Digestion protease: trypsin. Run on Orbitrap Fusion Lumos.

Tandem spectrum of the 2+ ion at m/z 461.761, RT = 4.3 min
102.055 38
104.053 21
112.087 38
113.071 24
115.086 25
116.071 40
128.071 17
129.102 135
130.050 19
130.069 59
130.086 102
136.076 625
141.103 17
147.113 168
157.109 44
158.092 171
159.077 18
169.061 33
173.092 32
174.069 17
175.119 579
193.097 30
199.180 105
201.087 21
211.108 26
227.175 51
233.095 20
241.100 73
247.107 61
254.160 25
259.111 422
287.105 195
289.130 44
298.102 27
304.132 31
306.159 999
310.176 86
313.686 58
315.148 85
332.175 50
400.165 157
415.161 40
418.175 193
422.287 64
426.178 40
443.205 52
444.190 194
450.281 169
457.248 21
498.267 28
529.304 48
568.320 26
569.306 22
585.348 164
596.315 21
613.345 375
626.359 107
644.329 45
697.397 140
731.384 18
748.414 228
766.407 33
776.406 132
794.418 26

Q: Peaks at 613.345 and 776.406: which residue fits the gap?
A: Observed 163.061, residue mass 163.063, matched to tyrosine (Y).

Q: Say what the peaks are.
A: 112.087 imm(R-NH3) | 129.102 y1-H2O | 130.086 y1-NH3 | 136.076 imm(Y) | 147.113 y1 | 254.160 b2 | 310.176 y2 | 422.287 a4 | 450.281 b4 | 585.348 a5 | 596.315 b5-NH3 | 613.345 b5 | 748.414 a6 | 766.407 y6 | 776.406 b6

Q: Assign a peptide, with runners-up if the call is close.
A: {"RPPVYYK": "99%"}